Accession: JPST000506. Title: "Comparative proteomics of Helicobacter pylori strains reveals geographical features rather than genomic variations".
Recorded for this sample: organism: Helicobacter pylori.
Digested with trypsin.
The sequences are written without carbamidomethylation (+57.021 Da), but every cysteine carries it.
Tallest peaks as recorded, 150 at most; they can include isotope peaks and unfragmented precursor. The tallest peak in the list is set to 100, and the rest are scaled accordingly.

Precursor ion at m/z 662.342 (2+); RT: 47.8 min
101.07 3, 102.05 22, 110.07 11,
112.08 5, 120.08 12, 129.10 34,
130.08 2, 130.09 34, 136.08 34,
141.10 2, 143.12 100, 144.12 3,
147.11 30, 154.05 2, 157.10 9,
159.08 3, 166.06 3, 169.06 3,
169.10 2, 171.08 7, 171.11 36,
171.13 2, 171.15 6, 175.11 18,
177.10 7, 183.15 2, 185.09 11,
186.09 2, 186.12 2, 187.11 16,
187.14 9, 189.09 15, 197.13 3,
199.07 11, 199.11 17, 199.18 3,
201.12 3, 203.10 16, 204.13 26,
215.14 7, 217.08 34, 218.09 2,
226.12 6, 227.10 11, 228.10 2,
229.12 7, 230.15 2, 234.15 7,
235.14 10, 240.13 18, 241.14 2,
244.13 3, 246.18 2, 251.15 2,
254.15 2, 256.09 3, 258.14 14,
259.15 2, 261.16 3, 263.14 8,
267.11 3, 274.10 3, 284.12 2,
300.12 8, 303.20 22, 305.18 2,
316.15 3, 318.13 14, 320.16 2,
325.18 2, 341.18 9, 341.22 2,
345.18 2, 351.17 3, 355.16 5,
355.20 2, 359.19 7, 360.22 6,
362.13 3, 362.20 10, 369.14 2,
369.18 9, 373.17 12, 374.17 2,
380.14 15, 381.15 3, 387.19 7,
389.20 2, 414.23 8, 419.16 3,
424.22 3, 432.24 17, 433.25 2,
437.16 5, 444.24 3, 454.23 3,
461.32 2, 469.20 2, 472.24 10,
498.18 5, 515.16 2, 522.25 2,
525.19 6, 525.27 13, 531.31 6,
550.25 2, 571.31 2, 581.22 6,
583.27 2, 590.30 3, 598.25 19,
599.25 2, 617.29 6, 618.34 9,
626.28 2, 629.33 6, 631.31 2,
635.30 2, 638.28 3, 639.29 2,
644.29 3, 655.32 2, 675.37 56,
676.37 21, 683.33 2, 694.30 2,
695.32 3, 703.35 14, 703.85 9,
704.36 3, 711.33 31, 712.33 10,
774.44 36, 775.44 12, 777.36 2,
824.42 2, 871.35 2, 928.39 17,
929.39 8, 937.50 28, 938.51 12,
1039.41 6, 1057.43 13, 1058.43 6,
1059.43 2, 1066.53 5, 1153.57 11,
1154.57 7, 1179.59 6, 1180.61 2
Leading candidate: GISEYVGSVEVGK
Chance of being right: 99%
Cleavages seen: 11 of 12
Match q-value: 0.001
Protein: Urease subunit beta (ureB, P69996)
Protein positions: 418-430
Observed mass: 1322.669 Da
Fragment annotation: 143.12 a2, 675.37 y7, 774.44 y8, 171.11 b2, 136.08 imm. Y, 217.08 int(SE), 130.09 y1-NH3, 129.10 y1-H2O, 147.11 y1, 937.50 y9, 204.13 y2, 102.05 imm. E, 303.20 y3, 676.37 y7 13C, 240.13 b3-H2O, 432.24 y4, 187.11 y2-NH3, 380.14 int(SEY), 189.09 int(SE-CO), 258.14 b3, 775.44 y8 13C, 373.17 int(GSVE), 1153.57 y11, 199.07 int(SE-H2O), 235.14 int(YV-CO), 618.34 y6, 157.10 int(VG), 369.18 b4-H2O, 263.14 int(YV), 414.23 y4-H2O, 359.19 a4, 1154.57 y11 13C, 229.12 int(VE), 387.19 b4, 226.12 int(VGS-H2O), 531.31 y5, 201.12 int(IS), 244.13 int(VGS), 144.12 a2 13C, 316.15 int(SVE), 381.15 int(SEY) 13C, 362.13 int(SEY-H2O), 218.09 int(SE) 13C, 186.12 y2-H2O, 230.15 a3, 259.15 b3 13C, 550.25 b5, 433.25 y4 13C, 631.31 b6-H2O, 522.25 a5, 241.14 b3-H2O 13C, 374.17 int(GSVE) 13C